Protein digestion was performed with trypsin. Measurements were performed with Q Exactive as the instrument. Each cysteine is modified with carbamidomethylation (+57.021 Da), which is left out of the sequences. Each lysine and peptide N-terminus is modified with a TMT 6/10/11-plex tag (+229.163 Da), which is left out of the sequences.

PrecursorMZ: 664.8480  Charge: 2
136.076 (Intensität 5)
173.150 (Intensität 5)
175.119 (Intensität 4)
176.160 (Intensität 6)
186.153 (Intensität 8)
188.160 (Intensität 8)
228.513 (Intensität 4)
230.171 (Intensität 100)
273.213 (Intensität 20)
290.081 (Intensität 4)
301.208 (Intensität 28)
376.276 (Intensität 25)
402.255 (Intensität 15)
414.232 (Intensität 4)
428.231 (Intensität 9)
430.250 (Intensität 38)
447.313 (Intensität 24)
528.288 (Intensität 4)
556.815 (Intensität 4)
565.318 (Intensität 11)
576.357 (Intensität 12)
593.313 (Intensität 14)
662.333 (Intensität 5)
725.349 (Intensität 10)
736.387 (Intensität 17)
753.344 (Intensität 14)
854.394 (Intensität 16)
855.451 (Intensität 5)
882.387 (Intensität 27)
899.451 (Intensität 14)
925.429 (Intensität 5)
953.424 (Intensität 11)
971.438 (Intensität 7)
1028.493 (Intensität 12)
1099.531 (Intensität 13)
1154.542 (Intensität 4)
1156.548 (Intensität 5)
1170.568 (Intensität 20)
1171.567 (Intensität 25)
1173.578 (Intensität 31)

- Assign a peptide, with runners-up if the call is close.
  AEYCEAK
ID confidence: very high, 99%

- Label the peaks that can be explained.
  136.08 Imm-Y
230.17 intact tag
273.21 a1
290.08 CE internal
301.21 b1
376.28 y1
402.26 a2
430.25 b2
447.31 y2
565.32 a3
576.36 y3
593.31 b3
725.35 a4
736.39 y4
753.34 b4
854.39 a5
882.39 b5
899.45 y5
925.43 a6
953.42 b6
1028.49 y6